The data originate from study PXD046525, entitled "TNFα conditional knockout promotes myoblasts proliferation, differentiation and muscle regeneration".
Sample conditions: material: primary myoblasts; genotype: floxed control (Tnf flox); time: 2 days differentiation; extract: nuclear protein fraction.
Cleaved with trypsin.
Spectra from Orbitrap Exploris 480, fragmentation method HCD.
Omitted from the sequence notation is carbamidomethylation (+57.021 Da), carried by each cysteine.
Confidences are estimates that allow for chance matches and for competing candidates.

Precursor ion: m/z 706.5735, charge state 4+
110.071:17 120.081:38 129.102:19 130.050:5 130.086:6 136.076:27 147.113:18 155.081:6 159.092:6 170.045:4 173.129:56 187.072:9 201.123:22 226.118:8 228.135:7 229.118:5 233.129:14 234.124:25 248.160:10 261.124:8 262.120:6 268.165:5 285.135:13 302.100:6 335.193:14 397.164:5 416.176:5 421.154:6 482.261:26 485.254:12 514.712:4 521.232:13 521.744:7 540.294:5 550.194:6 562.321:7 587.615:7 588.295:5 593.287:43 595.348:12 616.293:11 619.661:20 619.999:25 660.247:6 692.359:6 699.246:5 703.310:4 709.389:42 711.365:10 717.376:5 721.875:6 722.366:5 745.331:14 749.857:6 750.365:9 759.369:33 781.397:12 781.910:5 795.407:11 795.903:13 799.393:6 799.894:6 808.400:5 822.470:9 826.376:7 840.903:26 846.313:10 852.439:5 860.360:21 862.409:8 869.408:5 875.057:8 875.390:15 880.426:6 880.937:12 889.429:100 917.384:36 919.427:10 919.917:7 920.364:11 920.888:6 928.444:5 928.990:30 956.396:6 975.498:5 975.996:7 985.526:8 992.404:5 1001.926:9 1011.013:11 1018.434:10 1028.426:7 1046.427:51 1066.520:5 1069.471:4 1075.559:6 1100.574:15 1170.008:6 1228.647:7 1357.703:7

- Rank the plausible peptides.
  SLFHMEDGEPYCEKDYINLFSTK
Confidence: 99%
Alternative assignments: nothing close

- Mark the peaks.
  y14++ 889.429; a2 173.129; b9 1046.427; y14+++ 593.287; y6 709.389; imm F 120.081; b8 917.384; y12++ 759.369; imm Y 136.076; y13++ 840.903; y4 482.261; b4-H2O++ 234.124; b2 201.123; b7 860.360; y1-H2O 129.102; y1 147.113; imm H 110.071; y9 1100.574; y21+++ isotope 875.390; y3 335.193; b6 745.331; PY-CO internal 233.129; FH internal 285.135; b4 485.254; y5 595.348; b5 616.293; a9 1018.434; y2 248.160; GE internal 187.072; y7 822.470; y12-H2O++ 750.365; y8 985.526; y21+++ 875.057; PY internal 261.124; IN internal 228.135; b9-H2O 1028.426; y10 1228.647; y11 1357.703; PYC internal 421.154; y1-NH3 130.086; EDG internal 302.100; EPYC internal 550.194; y3-H2O++ 159.092; y19++ 1170.008; y6-NH3 692.359; y14-H2O++ 880.426; a5 588.295; b16-H2O++ 992.404; FHM internal 416.176; b9-H2O++ 514.712

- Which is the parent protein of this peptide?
  LIM domain-binding protein 3 (Ldb3, Q9JKS4), residues 642 to 664.

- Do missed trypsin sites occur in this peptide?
  1 in total, after K14.

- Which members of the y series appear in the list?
  y1, y2, y3, y4, y5, y6, y7, y8, y9, y10, y11, y12, y13, y14, y19 and y21.

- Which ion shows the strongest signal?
  Peak at m/z 889.429, assigned y14++: the last 14 residues (PYCEKDYINLFSTK), charge 2+.